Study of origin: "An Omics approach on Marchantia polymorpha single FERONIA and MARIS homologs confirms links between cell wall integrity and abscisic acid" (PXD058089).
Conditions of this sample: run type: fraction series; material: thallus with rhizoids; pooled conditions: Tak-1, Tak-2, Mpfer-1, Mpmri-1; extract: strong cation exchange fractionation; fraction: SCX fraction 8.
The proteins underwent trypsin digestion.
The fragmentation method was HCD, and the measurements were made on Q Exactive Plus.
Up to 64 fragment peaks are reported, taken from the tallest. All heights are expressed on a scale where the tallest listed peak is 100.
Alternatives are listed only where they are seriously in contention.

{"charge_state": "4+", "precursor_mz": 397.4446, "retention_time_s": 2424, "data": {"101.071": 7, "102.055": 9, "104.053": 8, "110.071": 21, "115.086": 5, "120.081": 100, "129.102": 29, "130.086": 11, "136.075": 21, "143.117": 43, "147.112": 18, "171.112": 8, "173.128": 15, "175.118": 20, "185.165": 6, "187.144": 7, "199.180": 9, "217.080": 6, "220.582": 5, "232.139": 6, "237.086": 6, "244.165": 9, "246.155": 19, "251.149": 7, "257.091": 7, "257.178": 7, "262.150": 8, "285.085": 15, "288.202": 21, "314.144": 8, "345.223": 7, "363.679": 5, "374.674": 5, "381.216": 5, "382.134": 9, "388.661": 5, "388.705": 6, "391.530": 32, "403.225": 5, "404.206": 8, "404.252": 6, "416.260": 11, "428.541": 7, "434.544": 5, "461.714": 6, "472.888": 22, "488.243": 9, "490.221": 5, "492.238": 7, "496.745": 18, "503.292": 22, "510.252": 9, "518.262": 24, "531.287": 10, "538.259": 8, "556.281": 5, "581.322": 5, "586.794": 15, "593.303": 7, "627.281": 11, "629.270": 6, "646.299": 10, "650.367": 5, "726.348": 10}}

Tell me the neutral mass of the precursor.
Mass (neutral) 1585.749 Da, computed as (m/z − 1.00728) × 4.

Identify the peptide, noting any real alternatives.
GLDEHIDRYPESR
ID confidence: 99%

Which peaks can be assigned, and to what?
175.118 y1, 262.150 y2, 488.243 y4, 404.206 y6^2, 518.262 y8^2, 586.794 y9^2, 391.530 y9^3, 434.544 y10^3, 472.888 y11^3, 171.112 b2, 143.117 a2, 382.134 int DEH, 102.055 immonium E, 110.071 immonium H, 136.075 immonium Y

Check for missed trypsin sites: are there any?
Count: 1. Location: after R8.

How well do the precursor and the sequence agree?
Compared with the calculated m/z (397.4444), the error amounts to +0.5 ppm.